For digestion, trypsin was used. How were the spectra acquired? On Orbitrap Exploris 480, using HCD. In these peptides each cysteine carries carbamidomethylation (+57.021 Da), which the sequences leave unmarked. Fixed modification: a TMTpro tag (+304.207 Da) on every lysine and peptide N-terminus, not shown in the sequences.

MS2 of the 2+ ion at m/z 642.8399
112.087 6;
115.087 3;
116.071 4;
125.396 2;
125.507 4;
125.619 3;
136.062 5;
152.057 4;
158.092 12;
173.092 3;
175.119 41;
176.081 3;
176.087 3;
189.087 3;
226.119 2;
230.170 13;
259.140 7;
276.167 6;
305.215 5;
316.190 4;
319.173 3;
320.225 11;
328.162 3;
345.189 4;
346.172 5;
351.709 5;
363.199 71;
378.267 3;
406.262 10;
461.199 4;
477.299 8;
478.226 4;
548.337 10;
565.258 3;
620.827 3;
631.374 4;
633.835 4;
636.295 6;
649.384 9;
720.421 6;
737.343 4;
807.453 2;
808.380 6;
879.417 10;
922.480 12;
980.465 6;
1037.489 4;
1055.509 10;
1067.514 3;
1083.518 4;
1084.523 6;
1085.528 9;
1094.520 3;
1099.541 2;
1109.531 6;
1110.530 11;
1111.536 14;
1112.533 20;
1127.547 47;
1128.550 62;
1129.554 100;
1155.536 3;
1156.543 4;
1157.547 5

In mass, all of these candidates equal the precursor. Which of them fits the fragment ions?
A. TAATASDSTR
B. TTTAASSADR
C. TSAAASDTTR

Answer: A
How many b and y ions match? 16 for A, 3 for B and 4 for C.

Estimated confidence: 0.99
What each peak is: y3 = 363.20; y1 = 175.12; b7 = 922.48; y1-17 = 158.09; b3 = 548.34; y9 = 879.42; b1 = 406.26; b4 = 649.38; b2 = 477.30; y2-17 = 259.14; imm(R-17) = 112.09; y2 = 276.17; b5 = 720.42; y8 = 808.38; y6 = 636.30; intact tag = 305.22; y3-17 = 346.17; prec-18^2 = 633.84; y3-18 = 345.19; y4 = 478.23; b4-18 = 631.37; y7 = 737.34; y4-17 = 461.20; a1 = 378.27; y5 = 565.26; b6 = 807.45